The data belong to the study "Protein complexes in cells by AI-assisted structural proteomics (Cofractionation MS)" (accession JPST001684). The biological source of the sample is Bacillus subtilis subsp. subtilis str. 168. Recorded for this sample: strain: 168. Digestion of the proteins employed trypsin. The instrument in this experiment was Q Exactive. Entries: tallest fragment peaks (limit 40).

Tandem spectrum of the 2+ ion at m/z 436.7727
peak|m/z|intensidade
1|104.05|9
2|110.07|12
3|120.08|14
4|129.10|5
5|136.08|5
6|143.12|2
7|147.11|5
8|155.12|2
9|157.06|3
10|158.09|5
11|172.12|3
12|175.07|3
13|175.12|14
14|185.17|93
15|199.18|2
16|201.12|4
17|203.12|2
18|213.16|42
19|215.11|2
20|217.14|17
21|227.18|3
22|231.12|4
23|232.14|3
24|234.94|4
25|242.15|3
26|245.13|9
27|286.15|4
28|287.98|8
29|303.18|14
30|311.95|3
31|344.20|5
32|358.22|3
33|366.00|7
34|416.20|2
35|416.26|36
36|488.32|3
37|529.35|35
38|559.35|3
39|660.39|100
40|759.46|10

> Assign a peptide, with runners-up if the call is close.
1. LVMLLAGR, probability 99%

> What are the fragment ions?
175.12 [y1], 232.14 [y2], 303.18 [y3], 416.26 [y4], 529.35 [y5], 660.39 [y6], 759.46 [y7], 213.16 [b2], 344.20 [b3], 158.09 [y1-NH3], 215.11 [y2-NH3], 286.15 [y3-NH3], 185.17 [a2], 199.18 [int. LL-CO], 203.12 [int. VM-CO], 217.14 [int. ML-CO], 227.18 [int. LL], 231.12 [int. VM], 242.15 [int. LAG], 245.13 [int. ML], 358.22 [int. MLL], 104.05 [imm(M)]

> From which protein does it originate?
Aspartate--tRNA(Asp/Asn) ligase (aspS, O32038), residues 541 to 548.